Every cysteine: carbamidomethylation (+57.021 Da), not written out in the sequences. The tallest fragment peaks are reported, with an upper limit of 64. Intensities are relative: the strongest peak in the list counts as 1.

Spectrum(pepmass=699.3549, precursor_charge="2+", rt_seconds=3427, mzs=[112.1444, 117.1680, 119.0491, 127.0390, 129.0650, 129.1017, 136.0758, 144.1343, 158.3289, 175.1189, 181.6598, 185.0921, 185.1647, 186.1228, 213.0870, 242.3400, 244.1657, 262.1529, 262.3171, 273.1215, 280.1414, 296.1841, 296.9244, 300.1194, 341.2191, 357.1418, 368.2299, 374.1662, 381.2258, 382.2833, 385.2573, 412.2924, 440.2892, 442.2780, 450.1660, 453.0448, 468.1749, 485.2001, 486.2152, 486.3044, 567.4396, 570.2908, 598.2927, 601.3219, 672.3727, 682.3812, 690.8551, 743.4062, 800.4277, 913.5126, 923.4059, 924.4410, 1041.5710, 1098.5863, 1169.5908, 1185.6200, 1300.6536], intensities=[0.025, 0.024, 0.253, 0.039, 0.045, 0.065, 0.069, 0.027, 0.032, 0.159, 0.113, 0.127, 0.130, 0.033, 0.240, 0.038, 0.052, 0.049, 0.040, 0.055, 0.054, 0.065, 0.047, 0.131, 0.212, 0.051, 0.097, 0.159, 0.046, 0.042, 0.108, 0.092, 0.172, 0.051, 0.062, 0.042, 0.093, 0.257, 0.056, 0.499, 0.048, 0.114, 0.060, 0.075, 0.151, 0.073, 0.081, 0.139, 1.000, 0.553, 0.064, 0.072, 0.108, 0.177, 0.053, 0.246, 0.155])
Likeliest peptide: PDSGQLGAADTPLR (prob. 99%)
Modifications: none | Formula: C58H96N18O22 | Precursor mass error: +0.4 ppm | Explained intensity: 62% | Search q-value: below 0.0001 | Neutral mass: 1396.695 Da | Residues whose order the peaks leave open: A9-D10, P12-L13
Annotated peaks: {"129.0650": "internal GA", "175.1189": "y1", "185.0921": "a2", "213.0870": "b2", "273.1215": "internal SGQ", "300.1194": "b3", "357.1418": "b4", "368.2299": "y3-NH3", "385.2573": "y3", "468.1749": "b5-NH3", "485.2001": "b5", "486.3044": "y4", "672.3727": "y6", "743.4062": "y7", "800.4277": "y8", "913.5126": "y9", "1041.5710": "y10", "1098.5863": "y11", "1185.6200": "y12", "1300.6536": "y13"}

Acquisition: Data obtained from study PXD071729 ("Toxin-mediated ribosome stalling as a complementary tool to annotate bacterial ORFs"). The origin of the sample is Mycobacterium tuberculosis H37Rv. Proteins were proteolysed with trypsin. Run on Orbitrap Eclipse.